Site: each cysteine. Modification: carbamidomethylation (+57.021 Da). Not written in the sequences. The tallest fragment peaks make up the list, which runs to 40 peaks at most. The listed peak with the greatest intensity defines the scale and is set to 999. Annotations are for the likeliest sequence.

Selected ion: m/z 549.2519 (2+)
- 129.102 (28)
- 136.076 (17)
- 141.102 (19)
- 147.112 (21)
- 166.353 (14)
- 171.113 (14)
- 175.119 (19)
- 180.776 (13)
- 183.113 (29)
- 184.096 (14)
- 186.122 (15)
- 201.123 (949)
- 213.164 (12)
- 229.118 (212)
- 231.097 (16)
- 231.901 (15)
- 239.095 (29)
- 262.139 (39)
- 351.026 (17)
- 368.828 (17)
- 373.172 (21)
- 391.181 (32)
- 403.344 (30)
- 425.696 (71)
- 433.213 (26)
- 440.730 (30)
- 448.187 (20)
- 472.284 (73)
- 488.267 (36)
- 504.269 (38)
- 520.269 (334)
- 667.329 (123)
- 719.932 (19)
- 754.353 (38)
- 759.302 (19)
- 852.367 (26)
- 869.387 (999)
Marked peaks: [(869.387, "y7"), (201.123, "a2"), (229.118, "b2"), (667.329, "y5"), (262.139, "y2"), (504.269, "y4"), (754.353, "y6"), (391.181, "y3"), (129.102, "y1-H2O"), (852.367, "y7-NH3"), (147.112, "y1"), (373.172, "y3-H2O"), (136.076, "imm. Y")]
Peptide call: DLN(deam)SYLEDK (confidence 0.99)
PTMs: deamidation on N3 | Error: -2.9 ppm | Share of listed intensity explained: 74% | Cleavages seen: 7 of 8 | Taxon: Homo sapiens

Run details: Sample source (organism): Homo sapiens. Protease for the digest: trypsin. How were the ions fragmented? By HCD.